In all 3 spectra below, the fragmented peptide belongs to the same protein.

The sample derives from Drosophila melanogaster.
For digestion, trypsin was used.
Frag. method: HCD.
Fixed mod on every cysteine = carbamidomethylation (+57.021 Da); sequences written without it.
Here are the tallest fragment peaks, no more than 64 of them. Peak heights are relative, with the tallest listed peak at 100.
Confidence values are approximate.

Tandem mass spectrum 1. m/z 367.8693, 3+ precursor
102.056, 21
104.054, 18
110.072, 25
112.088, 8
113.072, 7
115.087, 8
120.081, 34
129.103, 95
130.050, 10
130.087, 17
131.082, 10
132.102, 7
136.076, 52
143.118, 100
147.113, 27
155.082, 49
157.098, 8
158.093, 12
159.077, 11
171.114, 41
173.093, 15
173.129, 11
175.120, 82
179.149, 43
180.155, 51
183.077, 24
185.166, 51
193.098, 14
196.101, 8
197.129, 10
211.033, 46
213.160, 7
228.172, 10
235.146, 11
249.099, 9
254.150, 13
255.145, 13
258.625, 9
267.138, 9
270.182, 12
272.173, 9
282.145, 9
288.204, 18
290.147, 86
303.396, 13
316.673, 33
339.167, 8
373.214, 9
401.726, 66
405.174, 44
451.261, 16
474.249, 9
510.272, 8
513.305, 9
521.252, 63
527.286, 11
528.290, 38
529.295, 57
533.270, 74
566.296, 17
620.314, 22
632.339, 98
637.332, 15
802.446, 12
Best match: EAVGIVKDDR (very high)
Peak identities: y(1) at 175.120, y(2) at 290.147, y(3) at 405.174, y(4) at 533.270, y(4)^2+ at 267.138, y(5) at 632.339, y(5)^2+ at 316.673, y(6)^2+ at 373.214, y(7) at 802.446, y(7)^2+ at 401.726, y(8)^2+ at 451.261, y(1)-NH3 at 158.093, y(4)-NH3^2+ at 258.625, b(2)-H2O at 183.077, b(3)-H2O at 282.145, b(4)-H2O at 339.167, a(1) at 102.056, a(2) at 173.093, int. VGI at 270.182, immonium R-NH3 at 112.088

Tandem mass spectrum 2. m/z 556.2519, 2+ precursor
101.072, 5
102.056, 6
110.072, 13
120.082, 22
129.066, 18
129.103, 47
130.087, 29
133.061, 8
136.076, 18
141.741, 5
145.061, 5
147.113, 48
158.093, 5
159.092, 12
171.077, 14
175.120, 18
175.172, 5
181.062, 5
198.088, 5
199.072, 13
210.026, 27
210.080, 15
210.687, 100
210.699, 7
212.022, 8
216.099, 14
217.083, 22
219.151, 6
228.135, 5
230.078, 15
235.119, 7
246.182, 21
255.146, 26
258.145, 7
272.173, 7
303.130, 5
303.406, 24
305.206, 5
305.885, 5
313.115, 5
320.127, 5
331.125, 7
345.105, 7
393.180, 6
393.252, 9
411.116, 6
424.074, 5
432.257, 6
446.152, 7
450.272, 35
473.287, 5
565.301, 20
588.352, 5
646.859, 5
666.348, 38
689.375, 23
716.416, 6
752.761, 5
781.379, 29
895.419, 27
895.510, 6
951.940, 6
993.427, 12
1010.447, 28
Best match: TN[Deamidated]NDTDGFVK (high); or TNN[Deamidated]DTDGFVK (very low)
These differ only in where the modification sits.
Peak identities, taking the likeliest candidate: y(1) at 147.113, y(2) at 246.182, y(3) at 393.252, y(4) at 450.272, y(5) at 565.301, y(6) at 666.348, y(7) at 781.379, y(8) at 895.419, y(9) at 1010.447, b(2) at 217.083, b(3) at 331.125, b(4) at 446.152, y(1)-H2O at 129.103, y(1)-NH3 at 130.087, y(9)-NH3 at 993.427, b(2)-H2O at 199.072, b(3)-H2O at 313.115, a(3) at 303.130, int. DGF at 320.127, int. N[Deamidated]ND at 345.105, immonium F at 120.082

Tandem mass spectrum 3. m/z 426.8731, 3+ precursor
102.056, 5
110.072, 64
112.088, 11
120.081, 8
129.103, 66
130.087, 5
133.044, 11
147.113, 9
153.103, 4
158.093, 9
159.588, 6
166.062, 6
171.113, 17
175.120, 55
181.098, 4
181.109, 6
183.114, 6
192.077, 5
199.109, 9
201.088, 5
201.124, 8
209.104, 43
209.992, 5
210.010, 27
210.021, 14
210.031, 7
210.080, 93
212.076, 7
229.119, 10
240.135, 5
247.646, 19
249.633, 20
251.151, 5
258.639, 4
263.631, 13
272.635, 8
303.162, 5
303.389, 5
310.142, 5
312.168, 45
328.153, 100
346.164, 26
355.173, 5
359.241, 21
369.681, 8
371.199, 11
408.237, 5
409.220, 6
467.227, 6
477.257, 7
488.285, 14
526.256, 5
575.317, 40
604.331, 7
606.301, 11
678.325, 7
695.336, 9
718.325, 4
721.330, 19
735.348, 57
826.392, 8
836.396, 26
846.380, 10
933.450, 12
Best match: HAHPTCSEALR (very high)
Peak identities: y(1) at 175.120, y(3) at 359.241, y(4) at 488.285, y(5) at 575.317, y(6) at 735.348, y(7) at 836.396, y(8) at 933.450, y(8)^2+ at 467.227, b(2) at 209.104, b(3) at 346.164, b(5)^2+ at 272.635, y(1)-NH3 at 158.093, y(6)-NH3 at 718.325, b(3)-H2O at 328.153, b(5)-H2O at 526.256, b(5)-H2O^2+ at 263.631, a(2) at 181.109, int. PT-CO at 171.113, int. PT-H2O at 181.098, int. PT at 199.109, int. EA at 201.088, immonium E at 102.056, immonium H at 110.072, immonium R-NH3 at 112.088, immonium C(cam) at 133.044

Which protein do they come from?
Dihydrolipoyl dehydrogenase (Dld, Q9VVL7).

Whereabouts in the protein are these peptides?
EAVGIVKDDR (320-329), TNNDTDGFVK (426-435), HAHPTCSEALR (480-490).

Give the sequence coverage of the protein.
Covered residues: 31/504 (6%).